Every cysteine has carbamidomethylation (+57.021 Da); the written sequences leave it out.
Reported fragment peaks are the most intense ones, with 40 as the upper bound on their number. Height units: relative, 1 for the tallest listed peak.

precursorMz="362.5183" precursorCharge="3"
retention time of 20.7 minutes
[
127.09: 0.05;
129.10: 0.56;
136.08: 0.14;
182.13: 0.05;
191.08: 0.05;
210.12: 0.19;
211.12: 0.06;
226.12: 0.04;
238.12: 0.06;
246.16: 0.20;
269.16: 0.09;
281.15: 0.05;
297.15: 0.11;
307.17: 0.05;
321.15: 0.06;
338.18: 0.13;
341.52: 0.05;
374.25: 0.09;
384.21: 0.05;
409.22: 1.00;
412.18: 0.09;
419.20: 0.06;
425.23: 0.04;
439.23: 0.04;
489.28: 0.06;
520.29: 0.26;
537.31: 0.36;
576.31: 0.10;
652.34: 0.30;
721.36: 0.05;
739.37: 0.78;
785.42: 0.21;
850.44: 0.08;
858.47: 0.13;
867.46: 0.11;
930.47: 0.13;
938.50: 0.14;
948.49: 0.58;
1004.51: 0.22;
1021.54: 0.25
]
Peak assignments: {"y2+": 338.18, "y3+": 409.22, "y4+": 537.31, "y4++": 269.16, "y5+": 652.34, "y6+": 739.37, "y7+": 867.46, "y8+": 938.50, "y2-NH3+": 321.15, "y4-NH3+": 520.29, "y6-H2O+": 721.36, "y7-NH3+": 850.44, "y7-H2O++": 425.23, "a2+": 191.08, "imm(Y)": 136.08}
Peptide candidates:
1. M[+15.9949]AKSDKARY: 0.99
Modified residues: oxidation on M1
Error: -0.4 ppm
Matched intensity: 51%
Protein match: High mobility group protein B2 (HMGB2, P26583)
Residues: 63-71
Neutral mass: 1084.533 Da
Order not fixed by the main ion series: R8-Y9

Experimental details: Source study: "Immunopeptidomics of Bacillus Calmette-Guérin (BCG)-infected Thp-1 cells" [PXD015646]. The study looks for mycobacterial peptides presented by HLA molecules on THP-1 macrophages infected with BCG, to find new tuberculosis vaccine antigens. HLA class I (W6/32) peptides were eluted from infected cells under several conditions (live or heat-killed BCG, with or without IFN-gamma plus anti-IL10, harvested at 1 or 7 days). Each sample was split into two HPLC fraction pools. The sample: organism: Homo sapiens infected with Mycobacterium bovis BCG; strain: THP-1; material: macrophage-like cells (PMA-differentiated); treatment: infection with BCG-GFP; extract: HLA class I-bound peptides (W6/32 immunoprecipitation); fraction: pooled odd HPLC fractions. The peptides were analyzed without enzymatic digestion. Instrument = Orbitrap Fusion Lumos.